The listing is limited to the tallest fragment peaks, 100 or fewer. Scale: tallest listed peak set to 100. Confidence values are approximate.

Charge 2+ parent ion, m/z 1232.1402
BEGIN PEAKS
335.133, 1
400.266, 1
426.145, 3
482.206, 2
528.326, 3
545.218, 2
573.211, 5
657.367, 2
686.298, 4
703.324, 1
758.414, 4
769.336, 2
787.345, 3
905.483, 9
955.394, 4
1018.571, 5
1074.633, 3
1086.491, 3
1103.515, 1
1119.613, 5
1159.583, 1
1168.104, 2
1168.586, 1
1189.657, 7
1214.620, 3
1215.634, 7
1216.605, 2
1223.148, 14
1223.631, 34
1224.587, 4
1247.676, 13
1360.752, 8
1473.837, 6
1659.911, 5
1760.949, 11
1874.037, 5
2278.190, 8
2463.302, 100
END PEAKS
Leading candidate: QGPC(+57.02)FLTE(+57.02)LIQTIFTEQRPK
How sure: 90%
Modified residues: carbamidomethylation on C4 and carbamidomethylation on E8
Precursor mass error: +1.2 ppm
Matched intensity: 54%
Backbone bonds with an ion: 15 of 19
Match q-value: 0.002
Order taken from the database: P3-F5, R18-K20
Fragment matches: 400.266: y3 +RPK | 528.326: y4 +Q | 657.367: y5 +E | 758.414: y6 +T | 905.483: y7 +F | 1018.571: y8 +I | 1119.613: y9 +T | 1247.676: y10 +Q | 1360.752: y11 +I | 1473.837: y12 +L | 1659.911: y13 +E(+57.02) | 1760.949: y14 +T | 1874.037: y15 +L | 2278.190: y18 +PC(+57.02)F | 1168.104: y19^2 +G | 703.324: b6 | 1103.515: b9 +TE(+57.02)L | 1216.605: b10 +I | 1159.583: y19-NH3^2 | 426.145: b4-NH3 | 573.211: b5-NH3 | 686.298: b6-NH3 | 787.345: b7-NH3 | 1086.491: b9-NH3 | 1223.148: p-H2O^2 | 1223.631: p-NH3^2

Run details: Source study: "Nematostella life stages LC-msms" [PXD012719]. Taxon: Nematostella vectensis. The peptides result from digestion with trypsin. Data were collected on Q Exactive. These are deconvoluted peaks, so an ion of higher charge, the precursor included, can appear at its 1+ m/z.